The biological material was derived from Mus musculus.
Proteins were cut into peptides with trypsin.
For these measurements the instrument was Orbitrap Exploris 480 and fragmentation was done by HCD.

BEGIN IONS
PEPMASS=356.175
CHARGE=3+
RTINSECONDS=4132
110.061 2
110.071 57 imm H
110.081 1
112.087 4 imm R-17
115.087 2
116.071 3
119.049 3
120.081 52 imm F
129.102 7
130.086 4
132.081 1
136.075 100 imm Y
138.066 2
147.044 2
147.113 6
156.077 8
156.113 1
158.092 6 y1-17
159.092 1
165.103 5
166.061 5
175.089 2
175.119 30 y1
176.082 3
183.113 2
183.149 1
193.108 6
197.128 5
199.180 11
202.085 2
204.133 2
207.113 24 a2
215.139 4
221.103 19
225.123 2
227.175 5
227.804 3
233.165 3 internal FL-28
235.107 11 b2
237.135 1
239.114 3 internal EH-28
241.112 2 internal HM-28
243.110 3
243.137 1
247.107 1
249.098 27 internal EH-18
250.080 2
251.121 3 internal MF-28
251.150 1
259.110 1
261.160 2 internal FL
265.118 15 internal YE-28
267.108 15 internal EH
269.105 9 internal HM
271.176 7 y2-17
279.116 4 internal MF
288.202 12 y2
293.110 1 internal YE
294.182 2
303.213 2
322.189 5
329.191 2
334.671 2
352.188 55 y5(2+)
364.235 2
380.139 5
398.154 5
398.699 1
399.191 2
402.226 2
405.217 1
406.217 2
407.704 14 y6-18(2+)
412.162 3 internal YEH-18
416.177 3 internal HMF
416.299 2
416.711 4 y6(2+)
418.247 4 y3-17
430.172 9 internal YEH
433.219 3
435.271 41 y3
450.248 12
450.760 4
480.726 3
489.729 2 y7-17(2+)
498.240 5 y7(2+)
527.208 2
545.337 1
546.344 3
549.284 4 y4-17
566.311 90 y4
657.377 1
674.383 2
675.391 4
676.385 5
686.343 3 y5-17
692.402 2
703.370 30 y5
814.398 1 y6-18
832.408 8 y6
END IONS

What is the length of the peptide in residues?
8 residues in total.

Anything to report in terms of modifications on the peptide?
No.

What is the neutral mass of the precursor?
Taking the proton mass 1.00728 off the m/z and then multiplying by 3 gives 1065.503 Da.

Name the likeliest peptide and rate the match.
AYEHMFLR
Conf.: almost certain
Also possible: none close

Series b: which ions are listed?
b2.

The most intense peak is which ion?
m/z 136.075 is due to imm Y, that is, the immonium ion of tyrosine.